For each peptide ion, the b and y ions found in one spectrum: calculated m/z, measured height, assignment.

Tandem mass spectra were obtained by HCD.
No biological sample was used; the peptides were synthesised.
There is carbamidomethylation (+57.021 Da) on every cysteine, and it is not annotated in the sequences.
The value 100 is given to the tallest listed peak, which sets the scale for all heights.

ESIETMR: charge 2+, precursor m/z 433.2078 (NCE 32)
175.119	22	y1
217.082	6	b2
268.628	1	y4^2
306.159	17	y2
325.171	2	y5^2
330.166	1	b3
407.207	72	y3
459.209	1	b4
536.250	100	y4
649.334	24	y5
736.366	8	y6

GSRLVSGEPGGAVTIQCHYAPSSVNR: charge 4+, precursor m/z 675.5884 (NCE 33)
145.061	2	b2
175.119	4	y1
257.161	2	b5^2
289.162	2	y2
301.162	2	b3
329.188	2	b7^2
330.177	5	y6^2
344.174	1	y9^3
388.230	1	y3
393.709	2	b8^2
414.246	2	b4
442.235	2	b9^2
470.746	3	b10^2
475.262	2	y4
499.257	7	b11^2
513.314	11	b5
515.757	4	y9^2
534.775	5	b12^2
562.294	3	y5
584.309	1	b13^2
595.772	5	y10^2
600.346	7	b6
634.833	1	b14^2
638.648	42	y18^3
657.368	15	b7
659.347	43	y6
659.802	7	y11^2
713.353	1	b21^3
716.344	11	y12^2
730.384	27	y7
766.867	37	y13^2
786.410	100	b8
816.402	21	y14^2
851.920	7	y15^2
852.431	5	y24^3
880.431	16	y16^2
881.442	6	y25^3
893.448	16	y8
908.942	30	y17^2
940.485	3	b10
957.468	13	y18^2
997.506	4	b11
1030.506	9	y9
1068.543	6	b12
1069.526	3	b21^2
1190.537	7	y10
1318.596	6	y11
1431.680	1	y12
1532.727	2	y13

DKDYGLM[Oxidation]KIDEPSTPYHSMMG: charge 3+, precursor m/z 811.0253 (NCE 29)
207.080	55	y2
244.129	73	b2
359.156	92	b3
522.219	30	b4
540.773	35	b9^2
554.234	38	y10^2
562.211	44	y5
598.287	43	b10^2
692.325	28	b6
711.334	24	b12^2
805.374	44	b14^2
822.327	100	y7
839.360	22	b7
923.375	29	y8
935.432	22	b16^2
955.428	22	y17^2
967.455	20	b8
1036.960	20	y18^2
1094.473	21	y19^2
1107.460	91	y10

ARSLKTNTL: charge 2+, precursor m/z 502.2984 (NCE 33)
132.102	15	y1
228.146	15	b2
233.150	62	y2
315.178	9	b3
386.227	47	b7^2
436.751	59	b8^2
448.240	5	y4
466.780	6	y8^2
556.357	100	b5
576.335	10	y5
657.404	37	b6
771.447	67	b7
776.451	8	y7

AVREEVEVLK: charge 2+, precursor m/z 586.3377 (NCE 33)
147.113	40	y1
171.113	2	b2
260.197	30	y2
293.153	1	b5^2
327.214	2	b3
342.687	2	b6^2
359.265	7	y3
407.209	8	b7^2
456.257	1	b4
456.743	2	b8^2
488.308	2	y4
501.285	1	y8^2
513.285	1	b9^2
550.819	1	y9^2
585.299	12	b5
587.376	2	y5
684.367	14	b6
716.419	1	y6
813.410	100	b7
845.461	2	y7
912.479	64	b8
1001.563	1	y8
1025.563	24	b9

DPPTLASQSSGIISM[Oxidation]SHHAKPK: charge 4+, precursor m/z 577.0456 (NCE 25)
147.113	9	y1
213.087	25	b2
244.166	10	y2
411.187	5	b4
441.240	6	y12^3
470.250	10	y13^3
499.261	7	y14^3
519.761	36	y9^2
524.271	13	b5
576.303	100	y10^2
595.309	27	b6
632.845	15	y11^2
645.307	6	b19^3
661.356	72	y12^2
698.365	77	y20^3
704.872	43	y13^2
748.388	59	y14^2
810.399	10	b8
812.417	7	y15^2
855.933	7	y16^2
1041.485	11	b11

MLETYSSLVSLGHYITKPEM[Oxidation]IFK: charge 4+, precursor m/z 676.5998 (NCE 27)
147.113	8	y1
245.132	78	b2
294.181	3	y2
374.174	20	b3
390.702	5	y6^2
475.222	8	b4
560.632	6	y14^3
593.655	11	y15^3
631.350	7	y16^3
643.347	8	y10^2
660.361	18	y17^3
689.371	28	y18^3
711.876	8	y11^2
740.387	40	y12^2
743.726	32	y19^3
766.378	3	b20^3
777.408	37	y20^3
780.396	20	y6
796.929	22	y13^2
820.422	58	y21^3
840.445	100	y14^2
889.979	67	y15^2
908.491	9	y7
946.521	26	y16^2
990.037	38	y17^2
1009.539	9	y8
1033.553	49	y18^2
1115.085	22	y19^2
1122.623	3	y9
1165.609	12	y20^2
1286.672	3	y22^2

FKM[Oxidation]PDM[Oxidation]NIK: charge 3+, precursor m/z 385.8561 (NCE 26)
147.113	33	y1
212.107	6	b3^2
260.197	8	y2
261.141	2	y4^2
276.171	20	b2
318.147	15	b5^2
318.655	7	y5^2
367.181	20	y6^2
374.240	12	y3
423.206	15	b3
440.699	7	y7^2
504.746	100	y8^2
521.275	33	y4
635.286	6	b5
636.302	11	y5
733.355	48	y6
880.390	5	y7
896.364	5	b7

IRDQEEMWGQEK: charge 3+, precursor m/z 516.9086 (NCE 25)
147.113	6	y1
276.155	4	y2
321.664	11	b5^2
324.161	18	y5^2
386.185	18	b6^2
389.681	11	y6^2
451.705	7	b7^2
461.235	70	y4
513.278	14	b4
544.745	4	b8^2
642.321	31	b5
647.315	100	y5
771.363	72	b6
778.355	48	y6
902.404	39	b7
907.398	11	y7

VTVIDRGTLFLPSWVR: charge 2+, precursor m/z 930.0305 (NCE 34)
175.119	43	y1
201.123	11	b2
300.192	7	b3
644.352	32	y5
666.383	100	y11^2
684.404	9	b6
723.896	9	y12^2
757.436	15	y6
780.438	7	y13^2
904.504	18	y7
955.557	10	b9
1017.588	9	y8
1102.625	16	b10
1118.636	8	y9
1175.657	39	y10
1215.710	36	b11
1399.794	10	b13
1684.942	9	b15

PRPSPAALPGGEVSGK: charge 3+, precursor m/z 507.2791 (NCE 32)
147.113	17	y1
204.134	4	y2
254.161	6	b2
291.166	8	y3
303.672	10	b6^2
339.190	17	b7^2
365.690	81	y8^2
390.235	7	y4
395.732	4	b8^2
422.232	3	y9^2
438.246	3	b4
576.299	6	y6
606.336	21	b6
633.320	27	y7
677.373	88	b7
730.373	100	y8
790.457	31	b8
843.457	4	y9
914.494	2	y10

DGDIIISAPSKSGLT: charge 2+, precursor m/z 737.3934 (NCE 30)
120.066	6	y1
173.056	4	b2
233.150	3	y2
288.083	89	b3
345.195	1	y7^2
377.203	1	y4
401.167	100	b4
505.298	10	y5
514.251	51	b5
592.330	4	y6
627.335	8	b6
689.383	87	y7
714.367	3	b7
760.420	26	y8
785.404	3	b8
847.452	52	y9
960.536	46	y10
1073.620	19	y11
1184.616	1	b12
1241.637	10	b13
1354.721	1	b14